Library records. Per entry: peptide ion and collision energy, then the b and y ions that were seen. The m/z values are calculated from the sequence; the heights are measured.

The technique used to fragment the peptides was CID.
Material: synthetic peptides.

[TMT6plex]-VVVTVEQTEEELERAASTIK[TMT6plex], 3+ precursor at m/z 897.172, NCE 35
1714.8948 | 2 b13
1604.8693 | 1 y12
1585.8523 | 2 b12
1475.8267 | 3 y11
1472.7682 | 5 b11
1346.7841 | 4 y10
1343.7256 | 6 b10
1217.7415 | 4 y9
1214.6830 | 9 b9
1181.1392 | 100 y19 2+
1157.6206 | 9 b19 2+
1131.6050 | 62 y18 2+
1101.0786 | 6 b18 2+
1085.6404 | 6 b8
1082.0708 | 54 y17 2+
1050.5547 | 8 b17 2+
1031.5469 | 21 y16 2+
1007.0387 | 15 b16 2+
984.5927 | 11 b7
982.0127 | 23 y15 2+
975.6149 | 7 y7
971.5201 | 10 b15 2+
936.0016 | 18 b14 2+
917.4914 | 17 y14 2+
856.5341 | 32 b6
853.4621 | 34 y13 2+
819.5137 | 27 y6
802.9383 | 29 y12 2+
748.4766 | 20 y5
738.4170 | 33 y11 2+
727.4915 | 15 b5
677.4395 | 18 y4
673.8957 | 13 y10 2+
628.4232 | 13 b4
609.3744 | 20 y9 2+
590.4075 | 10 y3
552.8323 | 3 y8 2+
527.3754 | 23 b3
489.3598 | 14 y2
488.3111 | 26 y7 2+
428.3070 | 21 b2
376.2757 | 30 y1
329.2386 | 18 b1

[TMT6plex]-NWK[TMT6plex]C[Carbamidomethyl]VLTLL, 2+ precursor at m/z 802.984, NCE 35
1261.7540 | 3 y8
1259.7335 | 3 b6
1146.6494 | 3 b5
1075.6747 | 2 y7
887.5504 | 2 b3
737.4362 | 72 b8 2+
680.8942 | 100 b7 2+
631.3806 | 10 y8 2+
630.3704 | 63 b6 2+
573.8284 | 32 b5 2+
530.2924 | 2 b2
524.2941 | 7 b4 2+
344.2131 | 2 b1

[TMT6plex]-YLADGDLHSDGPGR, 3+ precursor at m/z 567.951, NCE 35
977.5141 | 37 b7
864.4301 | 100 b6
838.4166 | 1 y8
764.3675 | 7 b13 2+
749.4031 | 3 b5
725.3325 | 19 y7
692.3817 | 55 b4
687.3304 | 7 b11 2+
658.8196 | 61 b10 2+
655.3102 | 1 y13 2+
601.3062 | 15 b9 2+
598.7682 | 4 y12 2+
588.2736 | 80 y6
577.3547 | 5 b3
563.2496 | 2 y11 2+
557.7902 | 30 b8 2+
506.3176 | 29 b2
505.7361 | 37 y10 2+
501.2416 | 19 y5
477.2254 | 1 y9 2+
419.7119 | 54 y8 2+
393.2336 | 4 b1
386.2146 | 81 y4
363.1699 | 42 y7 2+
329.1932 | 2 y3
251.1244 | 17 y5 2+
175.1190 | 2 y1

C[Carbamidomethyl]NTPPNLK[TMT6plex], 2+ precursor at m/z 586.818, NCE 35
898.5559 | 15 y6
797.5082 | 100 y5
700.4555 | 15 y4
684.2770 | 4 b6
603.4027 | 6 y3
570.2341 | 18 b5
506.8031 | 4 y7 2+
489.3598 | 10 y2
473.1813 | 3 b4
449.7816 | 32 y6 2+
376.2757 | 68 y1
350.7314 | 6 y4 2+
275.0808 | 24 b2

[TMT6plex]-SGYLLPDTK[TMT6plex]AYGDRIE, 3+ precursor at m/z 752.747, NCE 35
1493.7798 | 3 y11
1281.7001 | 1 y9
975.5349 | 33 b7
970.5200 | 3 y15 2+
942.0092 | 2 y14 2+
920.4983 | 68 b13 2+
862.9848 | 3 b12 2+
860.5079 | 4 b6
834.4741 | 3 b11 2+
823.3945 | 3 y7
803.9355 | 5 y12 2+
763.4551 | 18 b5
717.4238 | 6 b9 2+
698.8671 | 1 y10 2+
650.3711 | 19 b4
641.3536 | 100 y9 2+
590.8298 | 3 y8 2+
589.2940 | 2 y5
537.2870 | 9 b3
532.2725 | 1 y4
417.2456 | 24 y3
374.2237 | 1 b2
317.2022 | 1 b1

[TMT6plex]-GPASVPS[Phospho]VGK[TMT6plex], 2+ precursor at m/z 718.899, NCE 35
1150.6071 | 2 y9
1061.5229 | 5 b9
1053.5543 | 3 y8
1004.5015 | 1 b8
982.5172 | 3 y7
905.4331 | 3 b7
895.4852 | 2 y6
796.4167 | 31 y5
738.4348 | 5 b6
699.3640 | 31 y4
641.3820 | 100 b5
575.8072 | 4 y9 2+
542.3136 | 16 b4
532.3656 | 28 y3
527.2808 | 4 y8 2+
491.7622 | 2 y7 2+
455.2816 | 8 b3
433.2972 | 15 y2
376.2757 | 17 y1
287.1917 | 5 b1

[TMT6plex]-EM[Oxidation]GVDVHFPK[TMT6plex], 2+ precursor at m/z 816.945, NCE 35
1274.6765 | 2 y9
1257.6135 | 3 b9
1160.5608 | 33 b8
1127.6411 | 4 y8
1070.6196 | 1 y7
1013.4924 | 25 b7
971.5512 | 9 y6
876.4334 | 15 b6
856.5242 | 58 y5
777.3651 | 57 b5
757.4558 | 26 y4
662.3381 | 8 b4
637.8419 | 3 y9 2+
629.3104 | 1 b9 2+
620.3969 | 31 y3
564.3242 | 1 y8 2+
563.2697 | 2 b3
535.8134 | 2 y7 2+
507.2498 | 2 b7 2+
506.2482 | 2 b2
473.3285 | 100 y2
376.2757 | 18 y1
359.2128 | 8 b1

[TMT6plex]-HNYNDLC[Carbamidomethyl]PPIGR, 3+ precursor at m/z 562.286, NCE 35
1146.5200 | 5 b7
1041.5146 | 3 y9
986.4893 | 12 b6
927.4717 | 2 y8
873.4053 | 6 b5
812.4447 | 4 y7
758.3783 | 4 b4
755.8691 | 17 b11 2+
699.3607 | 42 y6
670.8164 | 2 b9 2+
659.8141 | 2 y11 2+
644.3354 | 7 b3
622.2900 | 4 b8 2+
602.7926 | 2 y10 2+
573.7636 | 33 b7 2+
539.3300 | 100 y5
521.2609 | 3 y9 2+
493.7483 | 53 b6 2+
481.2720 | 6 b2
464.2395 | 3 y8 2+
442.2773 | 9 y4
437.2063 | 99 b5 2+
406.7260 | 1 y7 2+
379.6928 | 7 b4 2+
367.2291 | 4 b1
350.1840 | 10 y6 2+
345.2245 | 3 y3
322.6713 | 6 b3 2+
270.1686 | 15 y5 2+
241.1397 | 1 b2 2+
232.1404 | 2 y2
221.6423 | 2 y4 2+
175.1190 | 5 y1

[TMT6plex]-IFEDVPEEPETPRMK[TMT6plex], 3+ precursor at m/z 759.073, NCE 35
1442.7511 | 8 y10
1414.6940 | 6 b10
1345.6984 | 3 y9
1285.6514 | 2 b9
1216.6558 | 4 y8
1188.5986 | 32 b8
1087.6132 | 16 y7
1059.5560 | 100 b7
990.5604 | 2 y6
966.9824 | 45 y14 2+
950.4716 | 15 b14 2+
930.5134 | 7 b6
893.4482 | 17 y13 2+
884.9514 | 7 b13 2+
861.5178 | 7 y5
833.4606 | 41 b5
828.9269 | 11 y12 2+
771.4134 | 83 y11 2+
734.3922 | 88 b4
721.8792 | 76 y10 2+
673.3528 | 7 y9 2+
663.4174 | 5 y3
619.3653 | 15 b3
608.8315 | 69 y8 2+
544.3102 | 90 y7 2+
507.3162 | 9 y2
495.7838 | 2 y6 2+
490.3227 | 10 b2
431.2625 | 32 y5 2+
380.7387 | 5 y4 2+
376.2757 | 31 y1
343.2543 | 14 b1
332.2123 | 1 y3 2+

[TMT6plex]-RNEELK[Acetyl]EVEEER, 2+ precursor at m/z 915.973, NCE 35
1656.8278 | 81 b11
1527.7853 | 100 b10
1445.6754 | 47 y11
1398.7427 | 71 b9
1331.6326 | 19 y10
1269.7001 | 27 b8
1202.5900 | 75 y9
1170.6316 | 88 b7
1073.5474 | 92 y8
1041.5890 | 34 b6
960.4633 | 19 y7
871.4835 | 81 b5
828.9175 | 88 b11 2+
790.3577 | 25 y6
764.3962 | 38 b10 2+
758.3994 | 71 b4
723.3414 | 8 y11 2+
699.8749 | 46 b9 2+
666.3199 | 6 y10 2+
661.3151 | 94 y5
635.3536 | 32 b8 2+
629.3568 | 57 b3
601.7986 | 17 y9 2+
585.8195 | 38 b7 2+
562.2467 | 13 y4
537.2773 | 2 y8 2+
521.2982 | 14 b6 2+
500.3142 | 28 b2
480.7353 | 5 y7 2+
433.2041 | 54 y3
395.6825 | 6 y6 2+
386.2713 | 22 b1
304.1616 | 62 y2

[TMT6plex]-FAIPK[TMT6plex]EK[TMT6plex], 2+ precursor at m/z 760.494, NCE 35
1144.7130 | 13 b6
1143.7501 | 11 y6
1072.7130 | 13 y5
1015.6705 | 2 b5
959.6290 | 100 y4
862.5762 | 2 y3
572.3787 | 13 y6 2+
561.3598 | 58 b3
536.8602 | 8 y5 2+
508.3389 | 1 b5 2+
505.3183 | 3 y2
480.3181 | 27 y4 2+
448.2757 | 46 b2
377.2386 | 17 b1
376.2757 | 9 y1

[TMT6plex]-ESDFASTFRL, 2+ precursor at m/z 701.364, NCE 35
1114.5254 | 4 b8
1043.5156 | 15 y9
967.4570 | 11 b7
956.4836 | 4 y8
866.4093 | 13 b6
841.4567 | 87 y7
779.3773 | 17 b5
708.3402 | 9 b4
694.3882 | 4 y6
635.8169 | 61 b9 2+
623.3511 | 9 y5
561.2718 | 100 b3
536.3191 | 4 y4
522.2615 | 4 y9 2+
446.2448 | 4 b2
359.2128 | 11 b1

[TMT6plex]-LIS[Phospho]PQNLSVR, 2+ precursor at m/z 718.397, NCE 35
1261.6754 | 5 b9
1093.5402 | 7 y9
1075.5751 | 5 b7
980.4561 | 5 y8
962.4910 | 12 b6
848.4481 | 6 b5
813.4577 | 100 y7
623.3367 | 13 b3
588.3464 | 11 y5
490.7317 | 2 y8 2+
474.3035 | 10 y4
456.3383 | 10 b2
361.2194 | 3 y3
358.7061 | 2 y6 2+
343.2543 | 13 b1
274.1874 | 1 y2

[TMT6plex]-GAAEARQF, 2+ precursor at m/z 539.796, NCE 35
792.3999 | 4 y7
785.4467 | 3 b6
721.3628 | 12 y6
650.3256 | 3 y5
629.3456 | 21 b5
558.3085 | 100 b4
521.2831 | 84 y4
457.2563 | 26 b7 2+
450.2459 | 4 y3
429.2659 | 21 b3
396.7036 | 2 y7 2+
393.2270 | 44 b6 2+
358.2288 | 12 b2
294.1448 | 3 y2
287.1917 | 5 b1
166.0863 | 3 y1